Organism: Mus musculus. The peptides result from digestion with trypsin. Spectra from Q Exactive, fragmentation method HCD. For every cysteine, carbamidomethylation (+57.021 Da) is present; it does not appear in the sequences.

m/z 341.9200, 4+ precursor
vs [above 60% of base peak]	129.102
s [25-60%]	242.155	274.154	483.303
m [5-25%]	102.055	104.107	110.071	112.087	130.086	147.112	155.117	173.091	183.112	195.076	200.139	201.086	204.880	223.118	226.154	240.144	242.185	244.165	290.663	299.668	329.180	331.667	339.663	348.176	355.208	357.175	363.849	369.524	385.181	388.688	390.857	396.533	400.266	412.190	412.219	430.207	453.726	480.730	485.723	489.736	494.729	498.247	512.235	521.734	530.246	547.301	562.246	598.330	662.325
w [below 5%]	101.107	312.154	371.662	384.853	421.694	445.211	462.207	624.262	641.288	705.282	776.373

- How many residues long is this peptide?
  Length: 11 residues.

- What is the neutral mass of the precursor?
  Take the m/z, subtract 1.00728, multiply what remains by 4, and you get 1363.651 Da.

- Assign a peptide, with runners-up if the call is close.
  * LKAEM(ox)NDM(ox)RPK: very strong, 99%

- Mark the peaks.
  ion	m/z
y1+	147.112
y2+	244.165
y3+	400.266
y4+	547.301
y4++	274.154
y5+	662.325
y5++	331.667
y6+	776.373
y6++	388.688
y7++	462.207
y9++	562.246
b2+	242.185
y1-H2O+	129.102
y1-NH3+	130.086
y2-H2O+	226.154
y4-CH4SO+	483.303
y4-CH4SO++	242.155
y5-CH4SO+	598.330
y5-CH4SO++	299.668
y7-CH4SO++	430.207
y9-CH4SO++	530.246
int. KAE	329.180
immonium K	101.107
immonium E	102.055
immonium R-NH3	112.087

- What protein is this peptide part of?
  Dystrophin (Dmd, P11531), residues 1722 to 1732.

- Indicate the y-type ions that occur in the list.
  y1, y2, y3, y4, y5, y6, y7 and y9.

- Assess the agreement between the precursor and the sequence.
  Calculated m/z 341.9220 implies an error of -5.8 ppm.

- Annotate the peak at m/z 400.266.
  m/z: 400.266 | Ion: y3+ | Description: the last 3 residues (RPK), charge 1+